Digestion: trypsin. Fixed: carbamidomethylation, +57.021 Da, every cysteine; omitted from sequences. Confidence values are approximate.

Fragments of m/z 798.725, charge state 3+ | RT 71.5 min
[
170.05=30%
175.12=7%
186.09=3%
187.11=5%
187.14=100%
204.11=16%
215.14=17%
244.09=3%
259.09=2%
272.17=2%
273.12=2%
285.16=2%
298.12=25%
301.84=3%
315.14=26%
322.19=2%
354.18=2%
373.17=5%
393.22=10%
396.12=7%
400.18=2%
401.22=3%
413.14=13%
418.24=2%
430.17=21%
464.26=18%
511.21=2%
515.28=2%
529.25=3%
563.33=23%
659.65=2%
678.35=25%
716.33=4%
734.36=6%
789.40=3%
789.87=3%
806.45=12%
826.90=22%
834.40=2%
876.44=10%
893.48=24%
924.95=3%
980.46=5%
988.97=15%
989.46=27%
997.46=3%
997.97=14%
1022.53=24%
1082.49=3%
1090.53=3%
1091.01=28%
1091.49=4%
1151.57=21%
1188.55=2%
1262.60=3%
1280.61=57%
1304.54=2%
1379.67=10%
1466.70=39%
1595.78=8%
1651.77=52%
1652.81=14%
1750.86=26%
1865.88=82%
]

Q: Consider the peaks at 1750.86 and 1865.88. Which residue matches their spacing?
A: The peaks are 115.02 apart, matching aspartate (D) with residue mass 115.03.

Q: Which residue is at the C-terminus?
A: Arginine, written R.

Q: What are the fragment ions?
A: y1 +R 175.12 | y2 +F 322.19 | y3 +A 393.22 | y4 +A 464.26 | y5 +V 563.33 | y6 +D 678.35 | y7 +K 806.45 | y8 +S 893.48 | y9 +E 1022.53 | y10 +E 1151.57 | y11 +E 1280.61 | y12 +V 1379.67 | y13 +S 1466.70 | y15 +GQ 1651.77 | y16 +V 1750.86 | y17 +D 1865.88 | y18^2 +Q 997.46 | y19^2 +W 1090.53 | b2 +TI 215.14 | b3 +W 401.22 | y11-H2O 1262.60 | y17-NH3^2 924.95 | y18-NH3^2 988.97 | a2 187.14 | GQ internal 186.09 | SV internal 187.11 | QD internal 244.09 | EE internal 259.09 | GQS internal 273.12 | VGQ internal 285.16 | WQ internal 315.14 | QDVG internal 400.18 | WQD internal 430.17

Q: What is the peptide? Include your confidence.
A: TIWQDVGQSVEEESKDVAAFR (99%)